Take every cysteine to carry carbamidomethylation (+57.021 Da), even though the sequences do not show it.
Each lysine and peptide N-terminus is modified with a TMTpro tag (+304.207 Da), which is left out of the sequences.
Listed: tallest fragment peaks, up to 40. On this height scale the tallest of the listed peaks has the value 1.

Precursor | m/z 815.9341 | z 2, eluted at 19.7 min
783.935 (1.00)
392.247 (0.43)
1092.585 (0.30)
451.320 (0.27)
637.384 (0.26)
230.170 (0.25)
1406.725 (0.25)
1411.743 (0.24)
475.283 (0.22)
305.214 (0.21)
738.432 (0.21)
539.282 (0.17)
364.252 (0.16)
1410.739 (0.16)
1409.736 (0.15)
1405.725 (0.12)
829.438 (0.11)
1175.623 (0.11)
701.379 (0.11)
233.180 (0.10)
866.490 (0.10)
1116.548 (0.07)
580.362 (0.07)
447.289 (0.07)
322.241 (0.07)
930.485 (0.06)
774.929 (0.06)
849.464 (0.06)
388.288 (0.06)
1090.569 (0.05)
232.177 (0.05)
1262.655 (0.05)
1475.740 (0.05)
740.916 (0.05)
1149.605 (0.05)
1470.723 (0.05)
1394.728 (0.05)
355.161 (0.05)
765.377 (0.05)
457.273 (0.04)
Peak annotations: 451.32 [y1+]; 580.36 [y2+]; 637.38 [y3+]; 738.43 [y4+]; 866.49 [y5+]; 1092.59 [y7+]; 392.25 [b1+]; 539.28 [b2+]; 765.38 [b4+]; 849.46 [y5-NH3+]; 1175.62 [y8-CH4SO+]; 475.28 [b2-CH4SO+]; 701.38 [b4-CH4SO+]; 829.44 [b5-CH4SO+]; 930.49 [b6-CH4SO+]; 1116.55 [b8-CH4SO+]; 364.25 [a1+]; 783.94 [precursor-CH4SO++]; 355.16 [int(PEQ)]; 305.21 [cleaved tag]
Best match: SM(ox)PEQTGEK (99%)
Modifications: oxidation on M2
Theoretical neutral mass: 1629.8529 Da
Explained intensity: 67%
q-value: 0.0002
Measured neutral mass: 1629.854 Da

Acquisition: Organism(s): Rattus norvegicus. The sample: material: whole brain. Enzyme used for proteolysis: trypsin. Spectra from Orbitrap Fusion, fragmentation method HCD.